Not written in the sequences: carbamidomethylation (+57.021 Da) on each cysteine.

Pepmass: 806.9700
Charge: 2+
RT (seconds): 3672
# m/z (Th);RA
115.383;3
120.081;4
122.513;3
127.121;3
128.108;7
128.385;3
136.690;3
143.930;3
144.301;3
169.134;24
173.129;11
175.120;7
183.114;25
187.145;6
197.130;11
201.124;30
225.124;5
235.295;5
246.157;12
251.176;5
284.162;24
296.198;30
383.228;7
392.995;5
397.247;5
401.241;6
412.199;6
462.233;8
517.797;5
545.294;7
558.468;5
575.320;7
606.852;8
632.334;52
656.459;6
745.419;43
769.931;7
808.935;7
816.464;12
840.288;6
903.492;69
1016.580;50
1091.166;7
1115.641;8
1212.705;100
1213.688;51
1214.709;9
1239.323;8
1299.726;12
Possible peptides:
1. VTLSPVLSALGLSEAR (99%)
Modifications: none | Calculated mass: 1611.9196 Da | Explained intensity: 76% | Bond coverage: 13 of 15 | Organism: Homo sapiens | Neutral mass: 1611.925 Da | Order not fixed by the main ion series: V1-T2, S13-E14
Interpreted peaks:
- 169.134: PV-CO internal
- 173.129: a2
- 175.120: y1
- 183.114: b2-H2O
- 197.130: PV internal
- 201.124: b2
- 246.157: y2
- 284.162: SPV internal
- 296.198: b3-H2O
- 383.228: b4-H2O
- 397.247: LSPV internal
- 401.241: b4
- 462.233: y4
- 575.320: y5
- 606.852: y12²⁺
- 632.334: y6
- 745.419: y7
- 816.464: y8
- 903.492: y9
- 1016.580: y10
- 1115.641: y11
- 1212.705: y12
- 1299.726: y13

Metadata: The material is from Homo sapiens. Fragmentation used: HCD.